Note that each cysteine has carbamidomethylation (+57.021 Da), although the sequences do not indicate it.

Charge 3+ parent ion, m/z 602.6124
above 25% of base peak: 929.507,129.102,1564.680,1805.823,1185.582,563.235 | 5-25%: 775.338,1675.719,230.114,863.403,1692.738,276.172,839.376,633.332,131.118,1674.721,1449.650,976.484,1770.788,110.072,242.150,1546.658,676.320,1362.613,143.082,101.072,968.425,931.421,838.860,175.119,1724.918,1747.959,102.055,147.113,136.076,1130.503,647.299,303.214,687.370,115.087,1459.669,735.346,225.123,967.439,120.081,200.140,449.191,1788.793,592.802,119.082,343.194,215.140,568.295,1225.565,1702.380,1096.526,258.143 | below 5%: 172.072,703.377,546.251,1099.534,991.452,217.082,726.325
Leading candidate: LQDSHEKEYINCNR
Confidence: high
Theoretical neutral mass: 1804.8162 Da; Precursor error: -0.5 ppm; Intensity explained: 40%; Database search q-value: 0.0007; Protein match: SWI/SNF related BAF chromatin remodeling complex subunit D2 (SMARCD2, A0A8V1A5P7); Residues: 371-384; Neutral mass: 1804.815 Da; Order not shown by the fragments: C12-N13
Ions assigned:
m/z 1564.68: y12
m/z 1805.82: precursor
m/z 563.24: y4
m/z 1675.72: y13-NH3
m/z 1692.74: y13
m/z 839.38: y6
m/z 1674.72: y13-H2O
m/z 1449.65: y11
m/z 110.07: imm(H)
m/z 242.15: b2
m/z 1546.66: y12-H2O
m/z 676.32: y5
m/z 1362.61: y10
m/z 101.07: imm(Q)
m/z 968.43: y7
m/z 175.12: y1
m/z 102.06: imm(E)
m/z 136.08: imm(Y)
m/z 1130.50: b9
m/z 225.12: b2-NH3
m/z 967.44: b8
m/z 449.19: y3
m/z 1225.57: y9
m/z 1096.53: y8

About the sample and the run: Taxon: Gallus gallus. The sample: material: mitotic chromosome scaffold; silac mix: SMC2 on versus SMC2 off. The peptides come from proteins digested with trypsin. Data were collected on LTQ Orbitrap Velos.